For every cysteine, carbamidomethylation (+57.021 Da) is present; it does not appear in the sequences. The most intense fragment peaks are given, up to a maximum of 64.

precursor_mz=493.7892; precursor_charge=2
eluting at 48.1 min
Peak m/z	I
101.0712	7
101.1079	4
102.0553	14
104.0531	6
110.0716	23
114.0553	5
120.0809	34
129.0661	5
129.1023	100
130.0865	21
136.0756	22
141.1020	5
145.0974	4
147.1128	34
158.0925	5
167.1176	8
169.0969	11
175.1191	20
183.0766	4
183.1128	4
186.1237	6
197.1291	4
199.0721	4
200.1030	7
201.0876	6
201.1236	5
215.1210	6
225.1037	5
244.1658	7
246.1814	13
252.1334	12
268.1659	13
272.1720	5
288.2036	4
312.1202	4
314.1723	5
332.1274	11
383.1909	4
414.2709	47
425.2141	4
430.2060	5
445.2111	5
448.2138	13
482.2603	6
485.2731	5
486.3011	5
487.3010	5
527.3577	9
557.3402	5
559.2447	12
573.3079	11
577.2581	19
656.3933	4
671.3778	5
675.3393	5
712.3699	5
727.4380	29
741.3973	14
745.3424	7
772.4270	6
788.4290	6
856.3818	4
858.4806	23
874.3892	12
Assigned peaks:
- 147.1128: y1
- 246.1814: y2
- 414.2709: y4
- 527.3577: y5
- 656.3933: y6
- 727.4380: y7
- 858.4806: y8
- 573.3079: b5
- 741.3973: b7
- 129.1023: y1-18
- 130.0865: y1-17
- 101.1079: a1
- 485.2731: precursor-17^2
- 268.1659: int. PAV
- 314.1723: int. AEI
- 332.1274: int. MAE
- 445.2111: int. MAEI
- 102.0553: immonium E
- 104.0531: immonium M
Top candidate: KMAEIPAVK 0.99
Modifications: none
Share of listed intensity explained: 51%
Residues whose order the peaks leave open: P6-A7

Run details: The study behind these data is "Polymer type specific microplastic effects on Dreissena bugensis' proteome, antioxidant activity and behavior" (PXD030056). The biological source of the sample is Dreissena rostriformis bugensis. Conditions of this sample: material: digestive gland. For digestion, trypsin was used. Instrument used: Q Exactive HF-X.